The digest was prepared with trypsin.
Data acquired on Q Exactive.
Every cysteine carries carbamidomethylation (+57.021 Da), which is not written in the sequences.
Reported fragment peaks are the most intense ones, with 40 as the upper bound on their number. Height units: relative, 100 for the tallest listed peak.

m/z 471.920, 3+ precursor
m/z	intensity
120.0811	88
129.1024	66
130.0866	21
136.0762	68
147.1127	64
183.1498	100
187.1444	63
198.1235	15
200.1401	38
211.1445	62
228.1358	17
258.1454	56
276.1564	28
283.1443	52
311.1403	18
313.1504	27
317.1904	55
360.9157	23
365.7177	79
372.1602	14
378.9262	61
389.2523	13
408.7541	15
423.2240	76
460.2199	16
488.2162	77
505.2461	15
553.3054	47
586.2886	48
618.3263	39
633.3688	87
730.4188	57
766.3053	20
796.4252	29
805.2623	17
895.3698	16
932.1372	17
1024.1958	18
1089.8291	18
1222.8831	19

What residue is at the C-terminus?
Lysine [K].

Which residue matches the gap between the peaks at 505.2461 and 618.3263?
Gap of 113.0802 observed, consistent with residue mass 113.0841 for leucine or isoleucine (L/I).

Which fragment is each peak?
120.0811 immonium F, 129.1024 y1-H2O, 130.0866 y1-NH3, 136.0762 immonium Y, 147.1127 y1, 258.1454 y2-H2O, 276.1564 y2, 423.2240 y3, 488.2162 b4-NH3, 505.2461 b4, 586.2886 y4, 618.3263 b5, 796.4252 y6

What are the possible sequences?
KFDNIPIYFEK
Assignment confidence: high
Next best: nothing close

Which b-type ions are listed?
b4 and b5.

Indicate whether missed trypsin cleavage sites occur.
Cleavage was missed after K1, for a total of 1.

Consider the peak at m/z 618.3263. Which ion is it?
That peak, m/z 618.3263, is b5: the first 5 residues (KFDNI), charge 1+.

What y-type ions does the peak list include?
y1, y2, y3, y4 and y6.